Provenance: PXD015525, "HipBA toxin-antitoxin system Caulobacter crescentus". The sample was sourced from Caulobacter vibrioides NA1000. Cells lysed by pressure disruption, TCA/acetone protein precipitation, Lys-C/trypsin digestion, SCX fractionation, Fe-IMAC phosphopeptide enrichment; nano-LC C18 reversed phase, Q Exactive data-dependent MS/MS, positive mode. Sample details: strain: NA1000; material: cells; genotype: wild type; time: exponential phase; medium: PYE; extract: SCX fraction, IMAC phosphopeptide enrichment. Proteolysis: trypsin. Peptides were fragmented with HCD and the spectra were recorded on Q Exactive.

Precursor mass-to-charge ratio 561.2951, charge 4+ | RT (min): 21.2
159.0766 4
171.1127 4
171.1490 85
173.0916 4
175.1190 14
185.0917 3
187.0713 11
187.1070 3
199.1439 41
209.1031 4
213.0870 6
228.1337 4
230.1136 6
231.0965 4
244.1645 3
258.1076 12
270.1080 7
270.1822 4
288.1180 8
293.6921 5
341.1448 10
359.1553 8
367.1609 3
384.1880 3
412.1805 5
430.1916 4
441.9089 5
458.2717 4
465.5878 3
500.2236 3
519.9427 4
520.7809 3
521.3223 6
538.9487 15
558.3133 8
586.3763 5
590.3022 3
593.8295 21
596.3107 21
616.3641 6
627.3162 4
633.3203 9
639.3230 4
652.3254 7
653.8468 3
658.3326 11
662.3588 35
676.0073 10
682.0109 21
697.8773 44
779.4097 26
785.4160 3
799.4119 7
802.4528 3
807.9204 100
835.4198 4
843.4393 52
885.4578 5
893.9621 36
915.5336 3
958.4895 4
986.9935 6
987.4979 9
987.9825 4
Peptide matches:
#1 VVAGETAGYAHAAEISEAAIRR [confident, 99%]
Mods: none
Molecular formula: C96H156N30O32
Calculated mass: 2241.1502 Da
Matched intensity: 87%
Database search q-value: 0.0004
From protein: Zn-dependent protease TldD (CCNA_03522, A0A0H3CDI5)
Residues: 71-92
Residues the ladder does not order: A13-E14, S16-E17, A18-R21
What each peak is:
159.0766 4 int. GE-CO
171.1127 4 int. VA
171.1490 85 a2
173.0916 4 int. TA
175.1190 14 y1
185.0917 3 unassigned
187.0713 11 int. GE
187.1070 3 unassigned
199.1439 41 b2
209.1031 4 int. AH
213.0870 6 int. ET-H2O
228.1337 4 int. VAG
230.1136 6 int. TAG
231.0965 4 int. ET
244.1645 3 unassigned
258.1076 12 int. AGE
270.1080 7 int. GET-H2O
270.1822 4 b3
288.1180 8 int. GET
293.6921 5 y5^2
341.1448 10 unassigned
359.1553 8 int. AGET
367.1609 3 unassigned
384.1880 3 unassigned
412.1805 5 unassigned
430.1916 4 unassigned
441.9089 5 y12^3
458.2717 4 y8^2
465.5878 3 y13^3
500.2236 3 unassigned
519.9427 4 y14^3
520.7809 3 unassigned
521.3223 6 unassigned
538.9487 15 y15^3
558.3133 8 y10^2
586.3763 5 y5
590.3022 3 unassigned
593.8295 21 y11^2
596.3107 21 y17^3
616.3641 6 unassigned
627.3162 4 unassigned
633.3203 9 unassigned
639.3230 4 y18^3
652.3254 7 unassigned
653.8468 3 y12-NH3^2
658.3326 11 y19^3
662.3588 35 y12^2
676.0073 10 unassigned
682.0109 21 y20^3
697.8773 44 y13^2
779.4097 26 y14^2
785.4160 3 unassigned
799.4119 7 y15-NH3^2
802.4528 3 y7
807.9204 100 y15^2
835.4198 4 unassigned
843.4393 52 y16^2
885.4578 5 unassigned
893.9621 36 y17^2
915.5336 3 y8
958.4895 4 y18^2
986.9935 6 y19^2
987.4979 9 y19^2 13C
987.9825 4 unassigned